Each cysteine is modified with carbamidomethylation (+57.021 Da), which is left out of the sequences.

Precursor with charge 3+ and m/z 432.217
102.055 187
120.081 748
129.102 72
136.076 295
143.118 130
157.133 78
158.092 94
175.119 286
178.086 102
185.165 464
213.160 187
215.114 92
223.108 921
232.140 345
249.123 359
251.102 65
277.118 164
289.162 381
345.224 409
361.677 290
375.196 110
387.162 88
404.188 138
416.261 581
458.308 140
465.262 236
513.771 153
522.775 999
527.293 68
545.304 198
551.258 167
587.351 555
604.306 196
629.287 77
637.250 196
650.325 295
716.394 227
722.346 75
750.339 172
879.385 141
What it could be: {"SYDRDLEALGR": 0.99}
PTMs: none; Formula: C54H87N17O20; Theoretical neutral mass: 1293.6313 Da; Bond coverage: 8 of 10; Order not shown by the fragments: R4-L6
What each peak is:
102.055 187 imm E
120.081 748 ?
129.102 72 ?
136.076 295 imm Y
143.118 130 ?
157.133 78 ?
158.092 94 y1-17
175.119 286 y1
178.086 102 ?
185.165 464 ?
213.160 187 ?
215.114 92 y2-17
223.108 921 a2
232.140 345 y2
249.123 359 ?
251.102 65 b2
277.118 164 ?
289.162 381 ?
345.224 409 y3
361.677 290 ?
375.196 110 ?
387.162 88 internal DRD
404.188 138 ?
416.261 581 y4
458.308 140 ?
465.262 236 y8^2
513.771 153 y9-18^2
522.775 999 y9^2
527.293 68 y5-18
545.304 198 y5
551.258 167 ?
587.351 555 ?
604.306 196 y10^2
629.287 77 ?
637.250 196 ?
650.325 295 ?
716.394 227 ?
722.346 75 a6
750.339 172 b6
879.385 141 b7

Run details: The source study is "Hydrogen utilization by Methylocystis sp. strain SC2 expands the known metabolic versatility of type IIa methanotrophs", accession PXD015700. The sample comes from Methylocystis hydrogenophila. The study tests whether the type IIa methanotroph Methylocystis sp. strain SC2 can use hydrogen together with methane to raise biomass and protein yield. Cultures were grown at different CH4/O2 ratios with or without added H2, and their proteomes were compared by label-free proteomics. Sample conditions: strain: SC2; material: cells. The digesting enzyme was trypsin. Instrument for these spectra: Q Exactive.